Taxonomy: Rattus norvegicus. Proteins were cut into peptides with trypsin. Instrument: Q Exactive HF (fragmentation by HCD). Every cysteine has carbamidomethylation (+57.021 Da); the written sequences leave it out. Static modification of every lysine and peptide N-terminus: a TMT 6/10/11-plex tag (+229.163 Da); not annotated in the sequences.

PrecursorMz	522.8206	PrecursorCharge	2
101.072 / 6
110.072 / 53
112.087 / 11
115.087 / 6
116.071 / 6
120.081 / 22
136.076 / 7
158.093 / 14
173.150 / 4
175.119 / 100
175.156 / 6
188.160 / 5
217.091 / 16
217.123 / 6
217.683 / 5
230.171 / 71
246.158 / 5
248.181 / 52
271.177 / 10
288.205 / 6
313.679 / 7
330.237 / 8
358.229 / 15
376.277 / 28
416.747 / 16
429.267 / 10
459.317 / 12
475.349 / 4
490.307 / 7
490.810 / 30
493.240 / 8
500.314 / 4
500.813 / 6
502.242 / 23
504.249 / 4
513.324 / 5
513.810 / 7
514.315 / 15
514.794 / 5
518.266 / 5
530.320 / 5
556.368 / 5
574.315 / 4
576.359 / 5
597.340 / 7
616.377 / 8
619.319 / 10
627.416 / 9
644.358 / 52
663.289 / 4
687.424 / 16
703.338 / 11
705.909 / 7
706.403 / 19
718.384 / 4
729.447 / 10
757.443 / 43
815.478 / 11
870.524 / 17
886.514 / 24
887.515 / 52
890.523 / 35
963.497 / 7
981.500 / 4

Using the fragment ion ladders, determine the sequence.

Charge 2+ and m/z 522.8206 put the neutral mass of the precursor at 1043.627 Da.

Reading the y ions from the C-terminus, with water plus a proton (19.018) as the start:
y1 175.119: +156.101 = R
y2 288.205: +113.086 = L/I
y ion 616.377: +328.172 = an unresolved gap
y ion 687.424: +71.047 = A
Remaining mass between the last y ion and MH+: 357.21 = Q with the terminal +229.16

b series, N-terminal residue first, counted from a proton (1.007):
b1 358.229: +357.222 = Q with the terminal +229.16
b2 429.267: +71.038 = A
b3 530.320: +101.053 = T
b4 644.358: +114.038 = N
b5 757.443: +113.085 = L/I
b6 870.524: +113.081 = L/I
Delta mass, final b ion to full peptide (MH+ minus water): 156.10 = R

This spectrum was matched to QATNLIR, which has a computed mass of 1043.629 Da. Telling L from I takes more than these masses.

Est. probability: 0.90
Explained peaks: 101.072 = imm(Q), 112.087 = imm(R-NH3), 158.093 = y(1)-NH3, 175.119 = y(1), 230.171 = cleaved tag, 271.177 = y(2)-NH3, 288.205 = y(2), 330.237 = a(1), 358.229 = b(1), 429.267 = b(2), 513.810 = parent-H2O++, 514.315 = parent-NH3++, 530.320 = b(3), 616.377 = y(5), 644.358 = b(4), 687.424 = y(6), 729.447 = a(5), 757.443 = b(5), 870.524 = b(6)
Another precursor seems to contribute: NCAQFVTGSQAR (3+, m/z 523.27): 246.158 = y(2), 504.249 = b(2), 518.266 = y(5), 619.319 = y(6), 703.338 = b(4), 718.384 = y(7)